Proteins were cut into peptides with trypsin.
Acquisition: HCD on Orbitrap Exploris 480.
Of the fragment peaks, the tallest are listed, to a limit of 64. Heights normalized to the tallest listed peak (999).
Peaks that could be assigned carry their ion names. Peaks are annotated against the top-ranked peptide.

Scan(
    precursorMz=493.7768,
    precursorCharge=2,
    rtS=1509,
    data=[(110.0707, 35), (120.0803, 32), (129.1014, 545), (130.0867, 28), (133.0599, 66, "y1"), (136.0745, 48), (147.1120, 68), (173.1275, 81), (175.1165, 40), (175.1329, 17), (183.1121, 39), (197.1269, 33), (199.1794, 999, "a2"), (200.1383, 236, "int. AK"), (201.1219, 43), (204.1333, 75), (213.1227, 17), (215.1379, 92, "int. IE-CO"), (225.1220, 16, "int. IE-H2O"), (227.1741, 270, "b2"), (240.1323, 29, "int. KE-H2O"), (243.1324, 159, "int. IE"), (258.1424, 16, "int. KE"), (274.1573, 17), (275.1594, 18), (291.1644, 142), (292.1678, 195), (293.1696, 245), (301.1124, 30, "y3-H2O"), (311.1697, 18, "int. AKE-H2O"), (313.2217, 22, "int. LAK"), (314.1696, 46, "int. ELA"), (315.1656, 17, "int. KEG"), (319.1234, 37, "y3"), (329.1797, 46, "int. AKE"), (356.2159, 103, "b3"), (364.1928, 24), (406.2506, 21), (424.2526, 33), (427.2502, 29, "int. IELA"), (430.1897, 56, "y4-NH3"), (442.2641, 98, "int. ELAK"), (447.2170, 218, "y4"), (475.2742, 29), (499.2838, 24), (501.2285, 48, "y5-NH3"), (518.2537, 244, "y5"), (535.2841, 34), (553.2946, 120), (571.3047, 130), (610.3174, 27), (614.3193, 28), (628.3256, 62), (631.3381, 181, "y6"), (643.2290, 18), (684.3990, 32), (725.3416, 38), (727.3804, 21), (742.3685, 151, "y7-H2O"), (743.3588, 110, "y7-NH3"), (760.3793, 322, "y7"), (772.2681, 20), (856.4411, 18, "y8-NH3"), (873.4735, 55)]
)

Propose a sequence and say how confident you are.
1. IIELAKEGN | very strong